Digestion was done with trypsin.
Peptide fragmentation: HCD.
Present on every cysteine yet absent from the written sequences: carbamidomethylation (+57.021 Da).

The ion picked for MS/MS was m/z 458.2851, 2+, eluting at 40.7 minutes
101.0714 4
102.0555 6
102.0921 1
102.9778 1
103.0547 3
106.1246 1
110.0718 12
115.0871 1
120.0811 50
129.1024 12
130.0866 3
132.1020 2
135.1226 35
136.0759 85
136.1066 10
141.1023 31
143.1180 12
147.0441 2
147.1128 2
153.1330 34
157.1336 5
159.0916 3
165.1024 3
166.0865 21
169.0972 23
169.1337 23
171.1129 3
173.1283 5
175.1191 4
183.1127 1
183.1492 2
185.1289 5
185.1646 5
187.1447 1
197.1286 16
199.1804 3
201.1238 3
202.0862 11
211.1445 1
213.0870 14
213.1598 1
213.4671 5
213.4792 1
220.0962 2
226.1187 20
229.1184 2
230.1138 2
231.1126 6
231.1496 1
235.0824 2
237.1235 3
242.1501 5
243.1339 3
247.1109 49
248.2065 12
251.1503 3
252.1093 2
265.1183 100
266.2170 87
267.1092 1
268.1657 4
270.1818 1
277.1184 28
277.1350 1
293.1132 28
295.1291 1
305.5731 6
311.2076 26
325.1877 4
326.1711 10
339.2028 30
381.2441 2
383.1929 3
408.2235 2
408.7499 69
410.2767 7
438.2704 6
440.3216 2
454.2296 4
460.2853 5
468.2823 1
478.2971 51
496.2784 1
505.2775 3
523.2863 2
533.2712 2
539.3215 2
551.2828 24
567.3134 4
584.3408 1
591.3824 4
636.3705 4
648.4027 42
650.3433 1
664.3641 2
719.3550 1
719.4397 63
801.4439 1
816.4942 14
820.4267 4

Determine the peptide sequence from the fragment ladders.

Precursor m/z = 458.2851, charge = 2+, neutral mass = 914.556 Da.

Take water plus a proton (19.018) as the start and read the y series from the C-terminus:
y1 153.1330: +134.1152 = K(+6.02)
y2 266.2170: +113.0840 = L/I
y3 381.2441: +115.0271 = D
y4 478.2971: +97.0530 = P
y5 591.3824: +113.0853 = L/I
y6 648.4027: +57.0203 = G
y7 719.4397: +71.0370 = A
y8 816.4942: +97.0545 = P
How far from the last y ion to MH+? 99.07 = V

b series read N-terminus first; origin at a proton (1.007):
b2 197.1286: +196.1213 = a gap, perhaps P + V
b3 268.1657: +71.0371 = A
b4 325.1877: +57.0220 = G
b5 438.2704: +113.0827 = L/I

The peptide comes out as VPAGLPDLK[Label:13C(6)], calculated mass 914.553 Da. Caveat: nothing in these steps tells L from I.

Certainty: 0.99
Identified fragments: 135.12 = y1-18 | 136.11 = y1-17 | 153.13 = y1 | 169.13 = a2 | 197.13 = b2 | 226.12 = internal PAG | 242.15 = internal AGL | 248.21 = y2-18 | 266.22 = y2 | 268.17 = b3 | 325.19 = b4 | 326.17 = internal LPD | 339.20 = internal PAGL | 381.24 = y3 | 383.19 = internal GLPD | 408.75 = y8^2 | 410.28 = a5 | 438.27 = b5 | 460.29 = y4-18 | 478.30 = y4 | 551.28 = internal PAGLPD | 591.38 = y5 | 648.40 = y6 | 719.44 = y7 | 816.49 = y8